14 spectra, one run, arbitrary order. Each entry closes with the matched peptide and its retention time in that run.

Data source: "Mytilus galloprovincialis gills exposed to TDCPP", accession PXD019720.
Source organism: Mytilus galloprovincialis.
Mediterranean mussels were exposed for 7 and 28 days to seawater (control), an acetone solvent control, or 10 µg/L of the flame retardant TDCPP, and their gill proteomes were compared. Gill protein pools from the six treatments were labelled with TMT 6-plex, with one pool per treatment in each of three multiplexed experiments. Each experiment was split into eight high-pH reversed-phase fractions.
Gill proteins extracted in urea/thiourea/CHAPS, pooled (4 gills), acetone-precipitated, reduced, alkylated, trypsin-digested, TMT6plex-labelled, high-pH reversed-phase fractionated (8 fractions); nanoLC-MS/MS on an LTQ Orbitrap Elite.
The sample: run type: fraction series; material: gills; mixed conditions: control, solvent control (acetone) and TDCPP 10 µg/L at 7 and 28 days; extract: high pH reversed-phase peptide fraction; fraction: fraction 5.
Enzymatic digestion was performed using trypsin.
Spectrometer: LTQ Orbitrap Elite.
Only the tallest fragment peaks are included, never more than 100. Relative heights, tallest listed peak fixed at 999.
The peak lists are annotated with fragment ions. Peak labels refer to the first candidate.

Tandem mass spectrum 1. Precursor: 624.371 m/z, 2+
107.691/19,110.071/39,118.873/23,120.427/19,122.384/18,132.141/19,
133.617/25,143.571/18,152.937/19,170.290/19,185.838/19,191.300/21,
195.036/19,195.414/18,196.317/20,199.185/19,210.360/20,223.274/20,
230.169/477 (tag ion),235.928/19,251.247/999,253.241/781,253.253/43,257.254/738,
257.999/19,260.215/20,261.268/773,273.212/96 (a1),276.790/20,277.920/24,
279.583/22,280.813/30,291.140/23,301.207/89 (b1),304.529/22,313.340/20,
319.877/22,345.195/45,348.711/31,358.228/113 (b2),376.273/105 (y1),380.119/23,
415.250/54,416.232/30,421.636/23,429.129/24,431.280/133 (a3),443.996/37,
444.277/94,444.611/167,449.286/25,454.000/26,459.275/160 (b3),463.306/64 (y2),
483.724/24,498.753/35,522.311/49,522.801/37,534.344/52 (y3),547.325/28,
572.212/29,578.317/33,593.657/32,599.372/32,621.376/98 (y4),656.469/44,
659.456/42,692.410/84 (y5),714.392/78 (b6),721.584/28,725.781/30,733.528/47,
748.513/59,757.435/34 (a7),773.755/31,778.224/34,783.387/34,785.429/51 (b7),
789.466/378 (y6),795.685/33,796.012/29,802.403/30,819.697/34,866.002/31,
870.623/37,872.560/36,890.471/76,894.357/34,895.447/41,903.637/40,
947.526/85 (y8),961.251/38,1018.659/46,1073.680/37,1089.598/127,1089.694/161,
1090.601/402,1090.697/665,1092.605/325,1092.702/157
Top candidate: (+229.16)-AGTPASASK(+229.16) (almost certain, 99%)
RT: 43.9 min

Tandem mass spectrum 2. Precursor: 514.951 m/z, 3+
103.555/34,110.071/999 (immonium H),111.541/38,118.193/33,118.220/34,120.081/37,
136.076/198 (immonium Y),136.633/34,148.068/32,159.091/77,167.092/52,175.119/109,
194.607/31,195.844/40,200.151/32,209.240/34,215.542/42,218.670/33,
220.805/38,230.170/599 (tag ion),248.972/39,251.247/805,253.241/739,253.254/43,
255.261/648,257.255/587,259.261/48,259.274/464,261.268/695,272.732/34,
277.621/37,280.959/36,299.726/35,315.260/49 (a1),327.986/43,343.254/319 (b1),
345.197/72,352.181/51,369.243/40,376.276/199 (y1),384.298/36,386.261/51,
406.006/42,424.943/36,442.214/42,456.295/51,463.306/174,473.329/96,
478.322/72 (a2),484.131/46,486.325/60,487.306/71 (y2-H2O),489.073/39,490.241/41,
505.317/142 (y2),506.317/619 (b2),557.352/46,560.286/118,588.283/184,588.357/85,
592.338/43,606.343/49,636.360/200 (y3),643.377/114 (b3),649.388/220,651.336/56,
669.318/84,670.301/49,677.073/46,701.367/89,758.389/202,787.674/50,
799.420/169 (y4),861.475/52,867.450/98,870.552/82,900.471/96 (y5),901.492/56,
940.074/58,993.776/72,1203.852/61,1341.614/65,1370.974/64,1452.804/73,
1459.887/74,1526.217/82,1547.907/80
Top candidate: (+229.16)-IYHTYMEK(+229.16) (almost certain, 99%)
Probably co-isolated: (+229.16)-DNELGHWSK(+229.16), charge 3, m/z 515.28; its peaks: y2 (463.306), b3 (588.283), y3 (649.388), b4 (701.367), b5 (758.389)
RT: 86.9 min

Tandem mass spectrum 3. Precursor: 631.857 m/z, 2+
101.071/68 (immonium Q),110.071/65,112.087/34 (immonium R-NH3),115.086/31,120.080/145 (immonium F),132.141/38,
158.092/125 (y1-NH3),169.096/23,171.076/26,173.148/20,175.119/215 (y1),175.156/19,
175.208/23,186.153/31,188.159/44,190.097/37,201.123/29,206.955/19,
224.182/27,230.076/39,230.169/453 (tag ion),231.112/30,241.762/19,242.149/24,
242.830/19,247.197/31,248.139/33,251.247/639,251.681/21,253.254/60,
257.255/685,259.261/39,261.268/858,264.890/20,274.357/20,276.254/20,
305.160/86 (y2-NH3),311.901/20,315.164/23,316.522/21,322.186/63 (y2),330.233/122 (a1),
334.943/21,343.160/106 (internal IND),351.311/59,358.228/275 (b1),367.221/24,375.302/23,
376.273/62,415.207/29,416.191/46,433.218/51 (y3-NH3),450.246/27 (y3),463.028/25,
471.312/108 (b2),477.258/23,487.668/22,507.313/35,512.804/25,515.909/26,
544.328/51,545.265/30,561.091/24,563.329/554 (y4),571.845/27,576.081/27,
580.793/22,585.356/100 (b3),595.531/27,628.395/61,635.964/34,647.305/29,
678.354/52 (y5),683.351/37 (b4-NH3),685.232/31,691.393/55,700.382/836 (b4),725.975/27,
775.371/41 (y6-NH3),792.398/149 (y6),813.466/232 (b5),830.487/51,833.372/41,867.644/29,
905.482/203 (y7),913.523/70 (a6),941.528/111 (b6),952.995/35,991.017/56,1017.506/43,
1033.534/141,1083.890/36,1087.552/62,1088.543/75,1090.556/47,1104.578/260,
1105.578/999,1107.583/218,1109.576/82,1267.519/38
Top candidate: (+229.16)-QINDLQFR (almost certain, 99%)
RT: 105.2 min

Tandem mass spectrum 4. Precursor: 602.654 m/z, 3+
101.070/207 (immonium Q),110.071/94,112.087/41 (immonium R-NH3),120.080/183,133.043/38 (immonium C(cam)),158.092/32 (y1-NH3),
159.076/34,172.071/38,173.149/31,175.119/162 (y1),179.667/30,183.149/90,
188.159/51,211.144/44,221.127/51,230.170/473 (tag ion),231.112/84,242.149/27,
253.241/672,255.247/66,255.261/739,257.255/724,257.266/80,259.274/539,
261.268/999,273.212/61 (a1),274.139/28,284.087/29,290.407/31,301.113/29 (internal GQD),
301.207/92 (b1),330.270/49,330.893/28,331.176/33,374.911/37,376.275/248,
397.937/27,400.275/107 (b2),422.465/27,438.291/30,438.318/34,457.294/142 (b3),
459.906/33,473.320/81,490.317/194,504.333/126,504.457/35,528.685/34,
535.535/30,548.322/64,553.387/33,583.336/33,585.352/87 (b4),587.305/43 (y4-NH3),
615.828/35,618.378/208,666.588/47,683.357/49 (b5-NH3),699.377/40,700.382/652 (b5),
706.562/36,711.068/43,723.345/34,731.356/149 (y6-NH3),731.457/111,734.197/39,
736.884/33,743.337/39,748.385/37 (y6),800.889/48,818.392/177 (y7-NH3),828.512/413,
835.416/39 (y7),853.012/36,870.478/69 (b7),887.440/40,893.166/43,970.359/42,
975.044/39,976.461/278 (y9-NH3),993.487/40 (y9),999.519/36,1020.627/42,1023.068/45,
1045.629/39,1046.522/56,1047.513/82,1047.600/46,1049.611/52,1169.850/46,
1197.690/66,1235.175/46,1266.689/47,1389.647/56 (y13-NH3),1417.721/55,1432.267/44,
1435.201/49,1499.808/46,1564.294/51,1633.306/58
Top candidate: (+229.16)-AVGQDLGTSGSC(+57.02)LRR (almost certain, 99%)
RT: 68.0 min

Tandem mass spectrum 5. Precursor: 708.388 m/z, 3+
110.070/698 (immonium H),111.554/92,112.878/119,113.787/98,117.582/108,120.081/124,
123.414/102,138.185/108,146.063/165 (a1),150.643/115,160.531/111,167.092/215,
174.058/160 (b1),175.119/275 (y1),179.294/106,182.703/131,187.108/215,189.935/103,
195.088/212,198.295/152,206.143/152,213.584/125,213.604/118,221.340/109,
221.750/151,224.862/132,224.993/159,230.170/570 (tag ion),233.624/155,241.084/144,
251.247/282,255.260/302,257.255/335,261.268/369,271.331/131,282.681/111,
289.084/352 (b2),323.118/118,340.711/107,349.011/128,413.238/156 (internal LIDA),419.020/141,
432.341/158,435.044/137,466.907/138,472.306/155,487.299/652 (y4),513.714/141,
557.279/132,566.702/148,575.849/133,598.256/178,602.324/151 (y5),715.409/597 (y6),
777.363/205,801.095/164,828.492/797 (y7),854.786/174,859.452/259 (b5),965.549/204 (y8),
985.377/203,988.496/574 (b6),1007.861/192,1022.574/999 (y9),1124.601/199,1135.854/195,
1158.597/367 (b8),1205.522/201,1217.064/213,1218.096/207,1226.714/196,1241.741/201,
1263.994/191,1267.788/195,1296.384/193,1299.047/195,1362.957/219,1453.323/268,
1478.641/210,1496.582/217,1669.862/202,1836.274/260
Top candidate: (+42.01)-MDVNK(+229.16)EIGHLIDAIQR (almost certain, 99%)
RT: 187.8 min

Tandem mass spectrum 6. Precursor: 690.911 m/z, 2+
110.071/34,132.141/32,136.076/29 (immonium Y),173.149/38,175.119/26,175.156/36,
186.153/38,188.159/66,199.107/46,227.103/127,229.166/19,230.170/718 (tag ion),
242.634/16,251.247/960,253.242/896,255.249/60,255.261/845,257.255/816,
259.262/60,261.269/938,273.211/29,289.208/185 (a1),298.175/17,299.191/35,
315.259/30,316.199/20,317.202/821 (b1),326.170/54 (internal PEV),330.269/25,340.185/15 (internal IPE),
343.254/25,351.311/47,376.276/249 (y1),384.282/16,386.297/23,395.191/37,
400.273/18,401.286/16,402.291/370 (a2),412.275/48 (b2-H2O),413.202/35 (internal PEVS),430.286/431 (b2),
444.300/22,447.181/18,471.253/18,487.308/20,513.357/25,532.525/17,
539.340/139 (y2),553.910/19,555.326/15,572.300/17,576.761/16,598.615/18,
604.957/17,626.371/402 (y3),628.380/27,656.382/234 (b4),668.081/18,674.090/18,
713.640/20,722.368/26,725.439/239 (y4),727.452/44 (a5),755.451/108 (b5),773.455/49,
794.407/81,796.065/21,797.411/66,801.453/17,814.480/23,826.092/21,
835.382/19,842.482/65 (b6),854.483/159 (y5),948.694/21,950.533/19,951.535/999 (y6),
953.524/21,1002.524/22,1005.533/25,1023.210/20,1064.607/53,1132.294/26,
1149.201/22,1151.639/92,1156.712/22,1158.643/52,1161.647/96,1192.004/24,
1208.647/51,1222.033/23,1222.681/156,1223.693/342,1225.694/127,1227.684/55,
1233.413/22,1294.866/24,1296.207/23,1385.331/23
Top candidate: (+229.16)-SIPEVSYK(+229.16) (almost certain, 99%)
RT: 108.4 min

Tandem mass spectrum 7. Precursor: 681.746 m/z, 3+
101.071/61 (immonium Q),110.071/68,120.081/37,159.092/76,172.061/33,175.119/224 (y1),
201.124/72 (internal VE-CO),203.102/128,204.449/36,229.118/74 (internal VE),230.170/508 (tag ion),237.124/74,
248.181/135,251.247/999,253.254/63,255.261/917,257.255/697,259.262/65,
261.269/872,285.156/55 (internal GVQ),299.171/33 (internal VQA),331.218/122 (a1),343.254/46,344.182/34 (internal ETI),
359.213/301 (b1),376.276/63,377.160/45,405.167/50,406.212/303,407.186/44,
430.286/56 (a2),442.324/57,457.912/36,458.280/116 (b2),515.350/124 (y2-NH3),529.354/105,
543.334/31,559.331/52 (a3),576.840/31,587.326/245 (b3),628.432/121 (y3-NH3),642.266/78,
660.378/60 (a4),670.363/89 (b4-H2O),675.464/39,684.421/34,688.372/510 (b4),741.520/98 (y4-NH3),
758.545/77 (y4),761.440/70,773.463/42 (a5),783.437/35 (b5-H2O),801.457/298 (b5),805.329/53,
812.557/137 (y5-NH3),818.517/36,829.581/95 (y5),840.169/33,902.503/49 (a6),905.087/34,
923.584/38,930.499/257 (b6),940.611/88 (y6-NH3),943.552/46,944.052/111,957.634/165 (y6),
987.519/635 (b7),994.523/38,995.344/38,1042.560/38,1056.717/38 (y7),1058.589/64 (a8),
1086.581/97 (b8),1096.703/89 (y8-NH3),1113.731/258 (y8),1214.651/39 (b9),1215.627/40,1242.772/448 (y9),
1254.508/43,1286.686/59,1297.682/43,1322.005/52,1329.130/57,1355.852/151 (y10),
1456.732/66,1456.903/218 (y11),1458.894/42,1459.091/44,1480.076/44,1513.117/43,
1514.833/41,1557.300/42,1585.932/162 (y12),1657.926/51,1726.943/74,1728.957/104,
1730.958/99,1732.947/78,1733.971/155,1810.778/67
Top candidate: (+229.16)-EVETIEGVQALLK(+229.16)R (almost certain, 99%)
RT: 152.7 min

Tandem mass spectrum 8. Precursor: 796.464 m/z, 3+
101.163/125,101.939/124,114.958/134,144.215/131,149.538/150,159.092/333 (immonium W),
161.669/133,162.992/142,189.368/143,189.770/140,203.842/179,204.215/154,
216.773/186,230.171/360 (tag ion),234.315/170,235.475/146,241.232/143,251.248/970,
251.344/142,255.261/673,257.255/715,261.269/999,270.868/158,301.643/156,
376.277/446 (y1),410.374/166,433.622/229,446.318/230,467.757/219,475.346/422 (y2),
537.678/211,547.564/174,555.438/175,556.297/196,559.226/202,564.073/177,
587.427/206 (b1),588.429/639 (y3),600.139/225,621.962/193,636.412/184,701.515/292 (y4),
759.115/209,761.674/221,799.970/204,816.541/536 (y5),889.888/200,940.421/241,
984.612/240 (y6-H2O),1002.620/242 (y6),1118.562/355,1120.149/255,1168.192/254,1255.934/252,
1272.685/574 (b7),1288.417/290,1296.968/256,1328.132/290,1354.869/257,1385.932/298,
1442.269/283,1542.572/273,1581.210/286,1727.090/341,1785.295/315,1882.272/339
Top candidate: (+229.16)-K(+229.16)NEPETDLWDLLVK(+229.16) (almost certain, 99%)
RT: 185.6 min

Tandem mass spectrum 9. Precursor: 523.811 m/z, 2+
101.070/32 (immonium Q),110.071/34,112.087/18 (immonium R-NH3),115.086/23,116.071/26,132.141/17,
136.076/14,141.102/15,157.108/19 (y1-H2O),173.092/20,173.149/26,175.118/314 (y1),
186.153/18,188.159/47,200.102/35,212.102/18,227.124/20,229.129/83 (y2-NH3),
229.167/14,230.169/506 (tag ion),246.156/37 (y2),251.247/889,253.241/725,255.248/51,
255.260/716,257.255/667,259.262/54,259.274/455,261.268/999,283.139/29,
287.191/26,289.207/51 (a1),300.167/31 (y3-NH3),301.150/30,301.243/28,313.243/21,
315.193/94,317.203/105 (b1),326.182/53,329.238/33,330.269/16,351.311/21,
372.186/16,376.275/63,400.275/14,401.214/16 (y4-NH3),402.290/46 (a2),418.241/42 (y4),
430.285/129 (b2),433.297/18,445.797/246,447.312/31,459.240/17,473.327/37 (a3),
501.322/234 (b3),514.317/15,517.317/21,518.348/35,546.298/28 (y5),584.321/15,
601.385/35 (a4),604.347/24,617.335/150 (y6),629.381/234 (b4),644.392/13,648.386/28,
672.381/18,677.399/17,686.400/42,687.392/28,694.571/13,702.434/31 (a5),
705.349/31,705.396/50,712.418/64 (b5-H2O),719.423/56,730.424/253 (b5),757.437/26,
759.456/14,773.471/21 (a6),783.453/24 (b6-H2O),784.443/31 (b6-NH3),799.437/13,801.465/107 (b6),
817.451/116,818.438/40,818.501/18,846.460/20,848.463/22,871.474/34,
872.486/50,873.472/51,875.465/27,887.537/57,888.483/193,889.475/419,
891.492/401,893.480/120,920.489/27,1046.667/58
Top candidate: (+229.16)-SIAQTAAR (almost certain, 99%)
RT: 39.2 min

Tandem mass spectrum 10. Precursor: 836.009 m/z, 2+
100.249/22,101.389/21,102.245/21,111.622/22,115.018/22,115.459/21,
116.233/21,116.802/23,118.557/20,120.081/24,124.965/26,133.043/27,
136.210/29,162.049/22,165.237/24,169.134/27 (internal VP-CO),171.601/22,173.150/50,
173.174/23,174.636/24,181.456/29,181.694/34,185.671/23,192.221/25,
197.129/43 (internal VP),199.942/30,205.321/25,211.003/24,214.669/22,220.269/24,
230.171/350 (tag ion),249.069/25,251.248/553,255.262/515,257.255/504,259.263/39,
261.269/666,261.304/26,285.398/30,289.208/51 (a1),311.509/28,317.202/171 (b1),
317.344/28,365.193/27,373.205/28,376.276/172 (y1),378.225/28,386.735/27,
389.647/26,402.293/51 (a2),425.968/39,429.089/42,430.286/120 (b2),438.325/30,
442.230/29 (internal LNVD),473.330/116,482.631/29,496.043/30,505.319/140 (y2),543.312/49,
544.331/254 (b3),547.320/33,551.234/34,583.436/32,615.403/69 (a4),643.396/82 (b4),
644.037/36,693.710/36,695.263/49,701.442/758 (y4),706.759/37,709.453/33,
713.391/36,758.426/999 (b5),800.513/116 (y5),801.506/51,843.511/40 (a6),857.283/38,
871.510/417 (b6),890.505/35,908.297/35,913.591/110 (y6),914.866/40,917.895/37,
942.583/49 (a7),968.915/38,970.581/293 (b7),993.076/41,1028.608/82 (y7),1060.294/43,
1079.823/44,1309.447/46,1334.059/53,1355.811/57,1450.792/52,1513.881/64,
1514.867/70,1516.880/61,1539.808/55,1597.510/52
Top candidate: (+229.16)-SLNVDIVPVEK(+229.16) (almost certain, 99%)
RT: 146.2 min

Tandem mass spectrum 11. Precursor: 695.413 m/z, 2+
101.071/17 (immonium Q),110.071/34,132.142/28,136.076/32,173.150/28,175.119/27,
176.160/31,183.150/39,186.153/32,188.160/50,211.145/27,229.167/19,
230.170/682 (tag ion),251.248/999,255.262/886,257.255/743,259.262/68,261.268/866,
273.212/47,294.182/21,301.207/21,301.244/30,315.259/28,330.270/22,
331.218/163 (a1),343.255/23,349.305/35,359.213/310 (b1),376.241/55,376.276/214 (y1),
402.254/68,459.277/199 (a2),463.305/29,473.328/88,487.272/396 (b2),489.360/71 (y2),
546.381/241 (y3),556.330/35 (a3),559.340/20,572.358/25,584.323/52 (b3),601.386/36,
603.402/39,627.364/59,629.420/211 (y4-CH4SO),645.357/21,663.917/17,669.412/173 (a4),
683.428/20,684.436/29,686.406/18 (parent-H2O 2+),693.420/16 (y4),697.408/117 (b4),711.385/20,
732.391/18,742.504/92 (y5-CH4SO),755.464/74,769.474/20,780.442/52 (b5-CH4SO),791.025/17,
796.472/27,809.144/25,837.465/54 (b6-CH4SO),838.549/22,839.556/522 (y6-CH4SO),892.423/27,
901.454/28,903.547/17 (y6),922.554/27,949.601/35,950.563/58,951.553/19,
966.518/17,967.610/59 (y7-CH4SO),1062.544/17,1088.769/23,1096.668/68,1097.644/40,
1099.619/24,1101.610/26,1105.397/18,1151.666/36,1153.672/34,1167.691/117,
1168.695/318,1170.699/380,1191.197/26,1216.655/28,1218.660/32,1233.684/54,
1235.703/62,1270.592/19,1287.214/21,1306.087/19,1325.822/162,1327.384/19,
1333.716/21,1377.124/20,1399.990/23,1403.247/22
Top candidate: (+229.16)-EQPLM(+15.99)GLK(+229.16) (almost certain, 99%)
RT: 98.9 min

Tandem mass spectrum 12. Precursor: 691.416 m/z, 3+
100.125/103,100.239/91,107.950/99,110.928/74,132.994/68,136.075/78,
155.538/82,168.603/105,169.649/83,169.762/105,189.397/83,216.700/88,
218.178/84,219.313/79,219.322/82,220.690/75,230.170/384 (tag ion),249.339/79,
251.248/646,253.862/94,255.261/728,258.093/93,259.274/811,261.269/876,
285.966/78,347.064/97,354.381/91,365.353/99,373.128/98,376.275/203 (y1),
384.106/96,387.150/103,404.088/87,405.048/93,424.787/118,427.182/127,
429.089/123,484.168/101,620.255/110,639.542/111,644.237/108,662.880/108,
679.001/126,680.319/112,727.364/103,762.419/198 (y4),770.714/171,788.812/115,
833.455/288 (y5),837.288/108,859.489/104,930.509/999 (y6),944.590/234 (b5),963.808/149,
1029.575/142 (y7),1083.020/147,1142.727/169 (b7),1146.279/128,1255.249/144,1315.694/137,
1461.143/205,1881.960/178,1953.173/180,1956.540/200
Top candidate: (+229.16)-K(+229.16)AANTVVPAEEQK(+229.16) (almost certain, 99%)
RT: 72.4 min

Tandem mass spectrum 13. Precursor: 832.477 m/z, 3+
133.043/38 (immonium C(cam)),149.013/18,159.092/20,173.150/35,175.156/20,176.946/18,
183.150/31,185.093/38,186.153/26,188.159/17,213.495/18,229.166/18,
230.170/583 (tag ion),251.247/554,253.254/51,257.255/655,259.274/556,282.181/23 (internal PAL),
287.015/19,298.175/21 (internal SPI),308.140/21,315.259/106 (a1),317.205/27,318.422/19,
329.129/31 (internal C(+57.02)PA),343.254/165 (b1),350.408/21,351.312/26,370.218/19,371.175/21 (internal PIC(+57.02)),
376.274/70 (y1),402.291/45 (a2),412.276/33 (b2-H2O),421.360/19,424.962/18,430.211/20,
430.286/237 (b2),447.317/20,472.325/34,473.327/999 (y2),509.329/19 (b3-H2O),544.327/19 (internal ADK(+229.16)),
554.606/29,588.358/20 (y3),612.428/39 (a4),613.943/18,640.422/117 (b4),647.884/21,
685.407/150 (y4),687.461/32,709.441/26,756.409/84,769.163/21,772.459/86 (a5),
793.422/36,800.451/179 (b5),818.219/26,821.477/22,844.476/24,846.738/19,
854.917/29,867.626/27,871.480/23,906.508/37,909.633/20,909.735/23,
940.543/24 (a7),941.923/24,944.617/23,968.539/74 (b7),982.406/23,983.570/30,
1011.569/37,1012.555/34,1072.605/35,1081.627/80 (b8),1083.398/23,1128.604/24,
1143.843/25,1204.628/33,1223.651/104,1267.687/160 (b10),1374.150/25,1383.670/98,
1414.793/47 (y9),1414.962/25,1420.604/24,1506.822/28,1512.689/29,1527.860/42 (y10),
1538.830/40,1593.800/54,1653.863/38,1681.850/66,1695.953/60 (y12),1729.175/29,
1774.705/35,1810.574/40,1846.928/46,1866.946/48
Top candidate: (+229.16)-LSPIC(+57.02)PALADK(+229.16)GEPDPK(+229.16) (almost certain, 99%)
RT: 129.1 min

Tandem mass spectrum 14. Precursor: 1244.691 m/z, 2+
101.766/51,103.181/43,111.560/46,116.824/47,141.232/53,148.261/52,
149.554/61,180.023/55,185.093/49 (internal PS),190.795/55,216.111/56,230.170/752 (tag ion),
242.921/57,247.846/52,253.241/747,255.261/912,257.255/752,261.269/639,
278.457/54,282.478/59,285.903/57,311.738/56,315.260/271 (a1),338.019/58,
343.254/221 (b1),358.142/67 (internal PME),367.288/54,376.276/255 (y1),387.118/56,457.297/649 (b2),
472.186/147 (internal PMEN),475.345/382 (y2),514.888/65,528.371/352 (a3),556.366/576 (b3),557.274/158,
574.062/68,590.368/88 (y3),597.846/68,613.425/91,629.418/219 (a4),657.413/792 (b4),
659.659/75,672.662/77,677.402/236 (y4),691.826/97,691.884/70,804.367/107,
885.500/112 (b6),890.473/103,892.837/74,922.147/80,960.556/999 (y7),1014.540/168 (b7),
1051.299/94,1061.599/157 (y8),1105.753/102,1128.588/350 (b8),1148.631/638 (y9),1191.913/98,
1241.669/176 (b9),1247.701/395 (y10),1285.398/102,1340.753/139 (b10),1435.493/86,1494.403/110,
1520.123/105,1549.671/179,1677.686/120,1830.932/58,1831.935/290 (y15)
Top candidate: (+229.16)-INVTPMENIVSTPSVSDVK(+229.16) (almost certain, 99%)
RT: 167.3 min